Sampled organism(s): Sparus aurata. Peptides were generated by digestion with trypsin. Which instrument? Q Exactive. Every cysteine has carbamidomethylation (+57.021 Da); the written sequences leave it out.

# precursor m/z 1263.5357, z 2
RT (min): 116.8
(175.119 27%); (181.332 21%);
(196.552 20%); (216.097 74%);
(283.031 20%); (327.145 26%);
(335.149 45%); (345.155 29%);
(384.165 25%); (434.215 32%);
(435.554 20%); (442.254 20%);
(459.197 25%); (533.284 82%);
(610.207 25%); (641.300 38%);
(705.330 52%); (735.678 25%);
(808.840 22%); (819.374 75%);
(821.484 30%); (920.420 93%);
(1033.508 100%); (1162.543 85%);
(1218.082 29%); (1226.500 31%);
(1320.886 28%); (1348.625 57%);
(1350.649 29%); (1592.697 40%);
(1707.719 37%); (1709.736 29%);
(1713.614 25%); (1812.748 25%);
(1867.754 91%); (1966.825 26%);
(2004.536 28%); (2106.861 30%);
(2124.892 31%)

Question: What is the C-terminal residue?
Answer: R (arginine).

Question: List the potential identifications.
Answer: {"SQWGTVCDDEWELTNGDVVCR": "99%"}

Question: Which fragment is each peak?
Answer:
175.119: y1
335.149: y2
434.215: y3
533.284: y4
705.330: y6
819.374: y7
920.420: y8
1033.508: y9
1162.543: y10
1348.625: y11
1592.697: y13
1867.754: y15
1966.825: y16
2124.892: y18
216.097: b2
459.197: b4
2106.861: y18-18
384.165: b3-18
641.300: b6-18
327.145: int(WGT-18)
345.155: int(WGT)

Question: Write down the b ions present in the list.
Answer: b2 and b4.

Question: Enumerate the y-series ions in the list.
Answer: y1, y2, y3, y4, y6, y7, y8, y9, y10, y11, y13, y15, y16 and y18.